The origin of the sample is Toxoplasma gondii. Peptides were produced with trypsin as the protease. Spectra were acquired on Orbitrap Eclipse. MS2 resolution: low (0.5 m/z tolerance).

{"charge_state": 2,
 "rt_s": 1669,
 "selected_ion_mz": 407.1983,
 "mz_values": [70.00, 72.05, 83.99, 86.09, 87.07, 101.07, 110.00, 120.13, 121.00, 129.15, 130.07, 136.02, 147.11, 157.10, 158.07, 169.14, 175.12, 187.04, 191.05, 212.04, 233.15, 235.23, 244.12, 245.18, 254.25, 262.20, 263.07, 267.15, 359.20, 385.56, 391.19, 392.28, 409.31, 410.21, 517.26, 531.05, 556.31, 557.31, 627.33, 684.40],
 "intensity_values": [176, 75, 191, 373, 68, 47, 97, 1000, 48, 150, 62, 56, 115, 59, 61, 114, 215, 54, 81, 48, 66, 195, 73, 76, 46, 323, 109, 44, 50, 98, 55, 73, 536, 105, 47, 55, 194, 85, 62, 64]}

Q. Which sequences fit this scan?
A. EGAFFSR
Conf.: 99%

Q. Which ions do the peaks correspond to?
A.
* 120.13 = immonium F
* 157.10 = y1-H2O
* 158.07 = y1-NH3
* 169.14 = b2-H2O
* 175.12 = y1
* 187.04 = b2
* 244.12 = y2-H2O
* 245.18 = y2-NH3
* 262.20 = y2
* 391.19 = y3-H2O
* 392.28 = y3-NH3
* 409.31 = y3
* 410.21 = y3 13C
* 556.31 = y4
* 557.31 = y4 13C
* 627.33 = y5
* 684.40 = y6

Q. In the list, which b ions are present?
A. b2.